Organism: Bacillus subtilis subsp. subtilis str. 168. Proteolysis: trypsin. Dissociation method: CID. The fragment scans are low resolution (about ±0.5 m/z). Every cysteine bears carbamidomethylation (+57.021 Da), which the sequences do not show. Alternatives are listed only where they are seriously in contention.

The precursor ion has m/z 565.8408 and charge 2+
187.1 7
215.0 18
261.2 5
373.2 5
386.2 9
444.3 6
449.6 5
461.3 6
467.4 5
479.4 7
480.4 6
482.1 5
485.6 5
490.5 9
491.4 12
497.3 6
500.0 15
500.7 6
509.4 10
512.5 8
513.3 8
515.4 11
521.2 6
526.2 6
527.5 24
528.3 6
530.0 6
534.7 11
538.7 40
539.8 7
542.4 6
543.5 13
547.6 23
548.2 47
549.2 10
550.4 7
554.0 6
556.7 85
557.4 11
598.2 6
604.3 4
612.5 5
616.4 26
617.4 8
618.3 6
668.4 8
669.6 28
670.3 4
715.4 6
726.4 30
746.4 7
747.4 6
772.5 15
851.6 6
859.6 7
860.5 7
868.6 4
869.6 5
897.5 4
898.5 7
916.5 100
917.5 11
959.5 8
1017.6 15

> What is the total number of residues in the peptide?
12 amino acid residues.

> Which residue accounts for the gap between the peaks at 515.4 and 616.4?
It works out to 101.0, which fits threonine (T) (residue mass 101.0).

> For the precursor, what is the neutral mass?
Taking the proton mass 1.00728 off the m/z and then multiplying by 2 gives 1129.667 Da.

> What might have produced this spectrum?
- ITGSGVTAALLK - very strong, 99%

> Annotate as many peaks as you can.
ion	m/z
y10	916.5
precursor-18^2	556.7
y6	616.4
b2	215.0
y8	772.5
y11	1017.6
y10 isotope	917.5
y5	515.4
y11^2	509.4
y6 isotope	617.4
a2	187.1
y9	859.6
y10-18	898.5
y7	715.4
y4	444.3
y3	373.2

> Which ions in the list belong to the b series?
b2.